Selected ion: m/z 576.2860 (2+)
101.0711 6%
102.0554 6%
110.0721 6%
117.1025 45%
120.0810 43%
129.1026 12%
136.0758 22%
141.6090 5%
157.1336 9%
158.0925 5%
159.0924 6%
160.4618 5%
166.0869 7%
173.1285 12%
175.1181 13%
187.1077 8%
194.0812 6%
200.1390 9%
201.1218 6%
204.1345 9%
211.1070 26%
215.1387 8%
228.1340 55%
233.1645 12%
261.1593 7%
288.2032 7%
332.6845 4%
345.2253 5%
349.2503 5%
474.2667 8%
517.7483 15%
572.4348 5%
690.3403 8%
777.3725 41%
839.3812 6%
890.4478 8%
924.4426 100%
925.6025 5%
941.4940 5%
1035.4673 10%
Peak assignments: y1 +R 175.1181, y2 +L 288.2032, y3 +G 345.2253, y4 +E 474.2667, y6 +SE 690.3403, y7 +S 777.3725, y8 +F 924.4426, b2 +VQ 228.1340, y1-NH3 158.0925, y9-NH3 1035.4673, y9-H2O^2 517.7483, b2-NH3 211.1070, a2 200.1390, imm Q 101.0711, imm E 102.0554, imm F 120.0810
Sequences that fit: {"VQFSSEEGLR": "99%"}
Modified residues: none; Elemental formula: C49H78N14O18; Theoretical neutral mass: 1150.5619 Da; Error: -3.8 ppm; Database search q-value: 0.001; From protein: SRA stem-loop-interacting RNA-binding protein, mitochondrial (SLIRP, Q9GZT3); Organism: Homo sapiens; Neutral mass: 1150.557 Da

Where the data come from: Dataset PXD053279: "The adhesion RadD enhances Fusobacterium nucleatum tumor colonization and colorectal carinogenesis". Sample source (organism): Homo sapiens. Conditions of this sample: strain: HCT116 (prey membrane proteins); material: streptavidin pull-down eluate; genotype: radD deletion F. nucleatum bait; treatment: bait: biotinylated F. nucleatum membrane proteins. Digestion: trypsin. Spectra were acquired by HCD fragmentation; the instrument was Q Exactive HF.